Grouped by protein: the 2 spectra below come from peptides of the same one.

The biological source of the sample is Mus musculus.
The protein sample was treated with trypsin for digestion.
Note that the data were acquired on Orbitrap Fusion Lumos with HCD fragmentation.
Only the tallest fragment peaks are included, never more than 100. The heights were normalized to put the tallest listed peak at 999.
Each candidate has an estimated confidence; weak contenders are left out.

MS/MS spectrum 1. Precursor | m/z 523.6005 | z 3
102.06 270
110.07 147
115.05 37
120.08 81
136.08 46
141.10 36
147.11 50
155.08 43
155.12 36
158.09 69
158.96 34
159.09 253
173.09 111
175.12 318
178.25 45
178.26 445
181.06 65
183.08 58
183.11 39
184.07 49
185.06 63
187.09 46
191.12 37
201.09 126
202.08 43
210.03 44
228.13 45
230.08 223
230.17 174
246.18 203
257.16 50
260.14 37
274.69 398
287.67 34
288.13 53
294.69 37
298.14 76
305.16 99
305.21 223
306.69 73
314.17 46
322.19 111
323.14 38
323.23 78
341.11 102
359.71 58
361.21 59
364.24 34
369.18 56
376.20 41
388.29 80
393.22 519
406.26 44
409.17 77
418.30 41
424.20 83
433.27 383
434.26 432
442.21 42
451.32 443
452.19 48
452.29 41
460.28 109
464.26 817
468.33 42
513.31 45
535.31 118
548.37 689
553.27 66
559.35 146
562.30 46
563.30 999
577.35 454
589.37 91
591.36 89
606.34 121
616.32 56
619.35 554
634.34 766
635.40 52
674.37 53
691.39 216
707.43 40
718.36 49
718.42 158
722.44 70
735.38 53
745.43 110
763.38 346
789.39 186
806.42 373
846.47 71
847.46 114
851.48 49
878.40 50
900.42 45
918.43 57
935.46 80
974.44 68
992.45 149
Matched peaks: 175.12 y1 +R; 322.19 y2 +F; 393.22 y3 +A; 464.26 y4 +A; 577.35 y5 +L; 691.39 y6 +N; 806.42 y7 +N[Deamidated]; 935.46 y8 +E; 434.26 b1 +[TMTpro]-E; 563.30 b2 +E; 634.34 b3 +A; 763.38 b4 +E; 878.40 b5 +N[Deamidated]; 992.45 b6 +N; 158.09 y1-NH3; 305.16 y2-NH3; 376.20 y3-NH3; 674.37 y6-NH3; 789.39 y7-NH3; 918.43 y8-NH3; 616.32 b3-H2O; 974.44 b6-H2O; 406.26 a1; 535.31 a2; 606.34 a3; 735.38 a4; 173.09 internal EA-CO; 183.08 internal EA-H2O; 201.09 internal EA; 202.08 internal N[Deamidated]N-CO; 228.13 internal NL; 230.08 internal N[Deamidated]N; 102.06 E immonium; 120.08 F immonium; 305.21 intact tag
ID: [TMTpro]-EEAEN[Deamidated]NLAAFR
Confidence in the match: 99%

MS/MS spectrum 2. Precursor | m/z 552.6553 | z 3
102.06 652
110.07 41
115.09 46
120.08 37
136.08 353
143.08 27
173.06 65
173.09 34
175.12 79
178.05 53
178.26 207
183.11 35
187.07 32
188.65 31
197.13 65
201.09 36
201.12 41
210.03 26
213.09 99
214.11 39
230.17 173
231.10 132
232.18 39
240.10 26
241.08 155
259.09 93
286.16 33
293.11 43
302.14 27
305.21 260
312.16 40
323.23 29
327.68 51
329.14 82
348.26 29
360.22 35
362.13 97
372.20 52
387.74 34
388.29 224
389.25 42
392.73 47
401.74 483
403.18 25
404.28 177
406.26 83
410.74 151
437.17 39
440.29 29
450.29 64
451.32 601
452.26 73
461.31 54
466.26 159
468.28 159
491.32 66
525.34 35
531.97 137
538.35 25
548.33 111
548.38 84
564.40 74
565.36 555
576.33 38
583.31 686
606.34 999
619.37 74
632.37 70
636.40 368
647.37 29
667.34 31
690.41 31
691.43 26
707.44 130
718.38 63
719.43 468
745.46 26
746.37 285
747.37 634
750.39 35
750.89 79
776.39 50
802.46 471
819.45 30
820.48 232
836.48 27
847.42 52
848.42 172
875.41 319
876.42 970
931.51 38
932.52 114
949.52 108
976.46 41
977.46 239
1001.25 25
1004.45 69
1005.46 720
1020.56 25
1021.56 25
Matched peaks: 451.32 y1 +K[TMTpro]; 565.36 y2 +N; 636.40 y3 +A; 707.44 y4 +A; 836.48 y5 +Q[Deamidated]; 404.28 b1 +[TMTpro]-V; 491.32 b2 +S; 606.34 b3 +D; 719.43 b4 +L; 820.48 b5 +T; 949.52 b6 +Q[Deamidated]; 1020.56 b7 +A; 619.37 y3-NH3; 690.41 y4-NH3; 819.45 y5-NH3; 802.46 b5-H2O; 931.51 b6-H2O; 691.43 a4; 302.14 internal TQ[Deamidated]A; 305.21 intact tag; 1021.56 b7 M+1
ID: [TMTpro]-VSDLTQ[Deamidated]AANK[TMTpro]
Confidence in the match: 99%

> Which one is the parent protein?
Desmin (Des, P31001).

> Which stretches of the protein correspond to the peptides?
EEAENNLAAFR (201-211), VSDLTQAANK (299-308).

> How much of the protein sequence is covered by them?
In residues: 21 of 469, or 4%.